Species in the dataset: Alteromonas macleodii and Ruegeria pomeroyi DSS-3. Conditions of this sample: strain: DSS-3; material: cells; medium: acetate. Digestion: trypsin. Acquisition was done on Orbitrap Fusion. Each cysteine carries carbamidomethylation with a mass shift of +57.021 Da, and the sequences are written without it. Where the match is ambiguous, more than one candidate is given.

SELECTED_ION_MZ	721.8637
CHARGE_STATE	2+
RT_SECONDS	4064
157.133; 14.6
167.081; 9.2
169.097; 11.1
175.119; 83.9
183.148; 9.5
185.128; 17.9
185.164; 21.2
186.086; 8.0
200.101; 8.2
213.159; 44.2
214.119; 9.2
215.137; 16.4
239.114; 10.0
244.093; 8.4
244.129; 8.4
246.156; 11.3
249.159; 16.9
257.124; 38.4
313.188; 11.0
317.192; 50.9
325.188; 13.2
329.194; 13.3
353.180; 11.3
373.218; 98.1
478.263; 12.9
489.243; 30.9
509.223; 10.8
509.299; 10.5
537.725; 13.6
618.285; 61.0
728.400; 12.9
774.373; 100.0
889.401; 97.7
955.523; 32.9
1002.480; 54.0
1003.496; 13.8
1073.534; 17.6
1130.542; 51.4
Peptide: LAQGALDGVEGDAAR, probability 0.99
Elemental formula: C59H99N19O23; Precursor mass error: -2.3 ppm; Intensity explained: 64%; Bonds covered: 11 of 14; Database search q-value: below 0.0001
Fragment matches:
175.119: y(1)
246.156: y(2)
317.192: y(3)
489.243: y(5)
618.285: y(6)
774.373: y(8)
889.401: y(9)
1002.480: y(10)
1073.534: y(11)
1130.542: y(12)
185.128: b(2)
313.188: b(3)
353.180: b(4)-NH3
157.133: a(2)
186.086: int QG
200.101: int AQ
244.093: int GDA
257.124: int AQG